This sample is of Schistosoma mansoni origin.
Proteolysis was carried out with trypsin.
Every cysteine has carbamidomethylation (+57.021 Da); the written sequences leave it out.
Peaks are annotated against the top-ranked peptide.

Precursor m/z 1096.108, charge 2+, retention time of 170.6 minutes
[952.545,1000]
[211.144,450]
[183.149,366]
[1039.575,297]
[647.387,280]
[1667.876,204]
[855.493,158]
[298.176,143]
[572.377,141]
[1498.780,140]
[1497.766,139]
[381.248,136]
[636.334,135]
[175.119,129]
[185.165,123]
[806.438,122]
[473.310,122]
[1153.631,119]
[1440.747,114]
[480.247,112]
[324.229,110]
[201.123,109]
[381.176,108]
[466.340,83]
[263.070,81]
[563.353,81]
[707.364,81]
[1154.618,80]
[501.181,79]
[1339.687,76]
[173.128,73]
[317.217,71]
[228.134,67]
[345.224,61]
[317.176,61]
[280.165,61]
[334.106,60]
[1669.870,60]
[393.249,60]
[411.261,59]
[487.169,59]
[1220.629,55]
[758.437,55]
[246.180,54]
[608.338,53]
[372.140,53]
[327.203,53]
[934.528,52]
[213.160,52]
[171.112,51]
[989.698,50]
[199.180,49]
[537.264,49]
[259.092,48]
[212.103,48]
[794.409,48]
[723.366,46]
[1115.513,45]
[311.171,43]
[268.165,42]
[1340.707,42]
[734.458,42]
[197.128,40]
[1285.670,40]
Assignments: int IG (171.112), a2 (173.128), int IP-CO (183.149), b2 (201.123), int IP (211.144), int GLG (228.134), y2 (246.180), b3-H2O (280.165), b3 (298.176), y3 (317.217), int IPI (324.229), int VGVA (327.203), int PPGE (381.176), int PIIG (381.248), b4-H2O (393.249), b4 (411.261), y5 (473.310), int PPGEV (480.247), int PPGEVG (537.264), b6-H2O (563.353), y6 (572.377), y8 (758.437), y9 (855.493), y10-H2O (934.528), y10 (952.545), y11 (1039.575), y12 (1153.631), y13 (1339.687), y14 (1440.747), y15 (1497.766), y15 iso1 (1498.780), y17 (1667.876)
Likeliest peptide: SIPIIGLGTWNSPPGEVGVAVK - almost certain
Modified residues: none
Calculated mass: 2190.2049 Da
Intensity explained: 68%
From protein: Aldo-keto reductase, putative (G4LXS0)
Residues: 11-32
Organism: Schistosoma mansoni
Observed mass: 2190.201 Da